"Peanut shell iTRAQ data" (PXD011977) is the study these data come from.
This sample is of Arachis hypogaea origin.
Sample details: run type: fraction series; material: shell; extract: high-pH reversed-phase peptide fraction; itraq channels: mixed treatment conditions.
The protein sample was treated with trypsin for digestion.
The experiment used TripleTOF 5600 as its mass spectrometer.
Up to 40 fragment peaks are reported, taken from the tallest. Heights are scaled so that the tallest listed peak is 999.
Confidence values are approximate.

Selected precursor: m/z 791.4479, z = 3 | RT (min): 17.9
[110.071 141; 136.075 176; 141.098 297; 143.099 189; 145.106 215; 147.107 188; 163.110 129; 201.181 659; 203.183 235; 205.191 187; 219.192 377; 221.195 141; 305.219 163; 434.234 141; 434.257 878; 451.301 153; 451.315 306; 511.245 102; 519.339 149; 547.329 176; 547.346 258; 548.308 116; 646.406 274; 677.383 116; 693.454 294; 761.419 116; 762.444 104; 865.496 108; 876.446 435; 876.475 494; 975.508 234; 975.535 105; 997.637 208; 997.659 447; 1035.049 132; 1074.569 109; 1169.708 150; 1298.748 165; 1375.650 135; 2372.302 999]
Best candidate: [iTRAQ8plex]-ELVDDVVEGN[Deamidated]GGK[iTRAQ8plex]K[iTRAQ8plex]
P(correct): 0.98
Lower-ranked matches: nothing close
Elemental formula: C82[13C]21H174N25[15N]3O34
Monoisotopic mass: 2371.3363 Da
Precursor mass error: -6.1 ppm
Bond coverage: 9 of 13
Order not shown by the fragments: G9-N10, G11-K13
Annotation: y(1) at 451.315 | y(4) at 997.659 | y(6) at 1169.708 | y(7) at 1298.748 | b(1) at 434.257 | b(2) at 547.346 | b(3) at 646.406 | b(5) at 876.475 | b(6) at 975.535 | a(2) at 519.339